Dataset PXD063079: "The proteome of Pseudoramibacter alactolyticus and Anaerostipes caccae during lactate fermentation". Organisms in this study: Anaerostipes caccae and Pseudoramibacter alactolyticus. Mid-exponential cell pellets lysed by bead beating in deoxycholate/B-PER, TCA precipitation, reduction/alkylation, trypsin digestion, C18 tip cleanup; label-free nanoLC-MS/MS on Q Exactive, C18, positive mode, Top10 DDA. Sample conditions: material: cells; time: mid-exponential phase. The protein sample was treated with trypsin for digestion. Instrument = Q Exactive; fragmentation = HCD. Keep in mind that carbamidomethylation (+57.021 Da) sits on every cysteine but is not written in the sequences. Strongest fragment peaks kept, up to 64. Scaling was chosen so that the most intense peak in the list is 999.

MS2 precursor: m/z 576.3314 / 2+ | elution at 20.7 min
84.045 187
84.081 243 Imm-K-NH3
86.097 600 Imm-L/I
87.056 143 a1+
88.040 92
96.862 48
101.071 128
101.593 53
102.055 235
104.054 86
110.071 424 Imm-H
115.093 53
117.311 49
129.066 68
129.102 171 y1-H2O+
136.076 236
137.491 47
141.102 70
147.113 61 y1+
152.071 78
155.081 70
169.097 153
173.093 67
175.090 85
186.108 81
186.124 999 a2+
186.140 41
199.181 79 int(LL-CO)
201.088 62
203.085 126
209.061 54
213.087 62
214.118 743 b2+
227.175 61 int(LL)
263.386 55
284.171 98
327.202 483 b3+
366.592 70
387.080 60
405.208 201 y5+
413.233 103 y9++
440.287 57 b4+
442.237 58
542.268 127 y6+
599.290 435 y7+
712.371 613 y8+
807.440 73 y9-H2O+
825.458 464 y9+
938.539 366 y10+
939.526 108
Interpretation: NVLLLGHGGSGK (confidence 0.99)
Precursor error: +2.1 ppm
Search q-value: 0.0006
Neutral mass: 1150.648 Da